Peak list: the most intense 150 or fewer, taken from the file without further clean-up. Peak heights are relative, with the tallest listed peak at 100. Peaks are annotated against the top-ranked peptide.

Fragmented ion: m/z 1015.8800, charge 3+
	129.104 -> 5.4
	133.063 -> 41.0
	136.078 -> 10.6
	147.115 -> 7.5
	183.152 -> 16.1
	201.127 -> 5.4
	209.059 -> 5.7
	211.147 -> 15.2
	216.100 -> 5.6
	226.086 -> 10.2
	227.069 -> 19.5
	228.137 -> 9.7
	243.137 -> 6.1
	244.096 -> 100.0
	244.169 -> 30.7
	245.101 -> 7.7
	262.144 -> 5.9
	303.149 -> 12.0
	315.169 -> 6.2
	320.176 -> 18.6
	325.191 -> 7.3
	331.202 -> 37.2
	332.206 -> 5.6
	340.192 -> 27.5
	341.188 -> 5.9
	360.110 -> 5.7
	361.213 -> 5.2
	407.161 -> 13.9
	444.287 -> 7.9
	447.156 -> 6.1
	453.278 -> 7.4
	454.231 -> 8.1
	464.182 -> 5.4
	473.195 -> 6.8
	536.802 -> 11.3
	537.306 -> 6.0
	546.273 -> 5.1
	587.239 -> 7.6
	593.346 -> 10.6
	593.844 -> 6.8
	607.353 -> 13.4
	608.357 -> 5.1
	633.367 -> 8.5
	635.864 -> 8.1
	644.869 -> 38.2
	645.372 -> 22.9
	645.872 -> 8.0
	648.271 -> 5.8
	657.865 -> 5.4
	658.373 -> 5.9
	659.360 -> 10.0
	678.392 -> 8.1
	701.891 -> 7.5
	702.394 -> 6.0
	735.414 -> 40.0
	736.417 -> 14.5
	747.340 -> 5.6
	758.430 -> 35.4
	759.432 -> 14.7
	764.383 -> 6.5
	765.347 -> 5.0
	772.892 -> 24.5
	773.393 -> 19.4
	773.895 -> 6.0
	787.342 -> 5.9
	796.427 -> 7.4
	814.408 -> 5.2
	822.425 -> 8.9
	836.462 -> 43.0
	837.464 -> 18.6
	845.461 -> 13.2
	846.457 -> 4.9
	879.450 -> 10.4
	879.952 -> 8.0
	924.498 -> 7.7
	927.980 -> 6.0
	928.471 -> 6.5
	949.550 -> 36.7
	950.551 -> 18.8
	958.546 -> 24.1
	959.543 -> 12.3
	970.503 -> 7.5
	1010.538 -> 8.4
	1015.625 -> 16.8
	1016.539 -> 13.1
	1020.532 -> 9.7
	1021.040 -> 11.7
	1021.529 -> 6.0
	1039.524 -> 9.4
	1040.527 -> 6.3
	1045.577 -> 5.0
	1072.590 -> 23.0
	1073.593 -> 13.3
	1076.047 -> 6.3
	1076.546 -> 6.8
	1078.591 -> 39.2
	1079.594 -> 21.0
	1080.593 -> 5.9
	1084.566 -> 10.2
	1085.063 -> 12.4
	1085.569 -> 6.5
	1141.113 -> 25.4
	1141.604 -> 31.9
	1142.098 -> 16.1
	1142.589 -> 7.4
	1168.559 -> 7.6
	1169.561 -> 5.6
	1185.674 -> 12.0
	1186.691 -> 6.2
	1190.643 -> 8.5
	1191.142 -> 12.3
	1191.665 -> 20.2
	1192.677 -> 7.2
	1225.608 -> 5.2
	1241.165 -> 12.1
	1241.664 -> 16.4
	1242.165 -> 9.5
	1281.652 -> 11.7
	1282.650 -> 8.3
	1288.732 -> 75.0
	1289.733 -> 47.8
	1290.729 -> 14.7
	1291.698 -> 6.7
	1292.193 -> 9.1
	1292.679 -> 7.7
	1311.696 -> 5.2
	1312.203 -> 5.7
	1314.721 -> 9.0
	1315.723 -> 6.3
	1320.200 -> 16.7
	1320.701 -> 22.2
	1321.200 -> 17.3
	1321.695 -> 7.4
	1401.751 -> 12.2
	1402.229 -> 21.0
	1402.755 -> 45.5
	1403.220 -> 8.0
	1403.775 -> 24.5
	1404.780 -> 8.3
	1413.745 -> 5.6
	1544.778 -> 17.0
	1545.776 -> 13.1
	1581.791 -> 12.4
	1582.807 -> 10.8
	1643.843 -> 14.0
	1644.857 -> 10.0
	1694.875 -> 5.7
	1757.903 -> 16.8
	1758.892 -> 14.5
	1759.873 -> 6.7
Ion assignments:
147.115 → y1 +K
244.169 → y2 +P
331.202 → y3 +S
444.287 → y4 +L
607.353 → y5 +Y
678.392 → y6 +A
735.414 → y7 +G
836.462 → y8 +T
949.550 → y9 +L
1078.591 → y10 +E
1288.732 → y12 +PL
644.869 → y12++
701.891 → y13++ +N
320.176 → b2 +YR
546.273 → b4 +PE
659.360 → b5 +L
758.430 → b6 +V
845.461 → b7 +S
958.546 → b8 +L
1072.590 → b9 +N
536.802 → b9++
1185.674 → b10 +L
593.346 → b10++
1314.721 → b11 +E
657.865 → b11++
1544.778 → b13 +DD
772.892 → b13++
1643.843 → b14 +V
822.425 → b14++
1757.903 → b15 +N
879.450 → b15++
927.980 → b16++ +P
129.104 → y1-H2O
635.864 → y12-H2O++
303.149 → b2-NH3
764.383 → b13-NH3++
1292.679 → b23-H2O++
183.152 → int PL-CO
201.127 → int SL
211.147 → int PL
228.137 → int LN
243.137 → int EL
315.169 → int SLN
325.191 → int NPL
340.192 → int PEL
360.110 → int EDD
453.278 → int PLEL
473.195 → int LEDD
136.078 → Y immonium
332.206 → y3 M+1
537.306 → b9++ M+1
593.844 → b10++ M+1
608.357 → y5 M+1
645.372 → y12++ M+1
645.872 → y12++ M+2
658.373 → b11++ M+1
702.394 → y13++ M+1
736.417 → y7 M+1
759.432 → b6 M+1
773.393 → b13++ M+1
773.895 → b13++ M+2
837.464 → y8 M+1
846.457 → b7 M+1
879.952 → b15++ M+1
950.551 → y9 M+1
959.543 → b8 M+1
1073.593 → b9 M+1
1079.594 → y10 M+1
1080.593 → y10 M+2
1289.733 → y12 M+1
1290.729 → y12 M+2
1315.723 → b11 M+1
1545.776 → b13 M+1
1644.857 → b14 M+1
1758.892 → b15 M+1
What it could be:
1) YRPELVSLNLEDDVNPLELTGAYLSPK	0.99
PTMs: none | Elemental formula: C137H217N33O45 | Calculated monoisotopic mass: 3044.5706 Da | Precursor error: +15.6 ppm | Share of listed intensity explained: 56% | Backbone bonds with an ion: 23 of 26 | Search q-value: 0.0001 | Source protein: tRNA uridine(34) hydroxylase (trhO, A0AAW9K540) | Position in protein: 92-118

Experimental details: Recorded for this sample: material: bacterial cells; medium: meat simulation medium; time: exponential growth phase. Proteins were cut into peptides with trypsin. MS2 spectra: HCD, acquired on Q Exactive HF-X.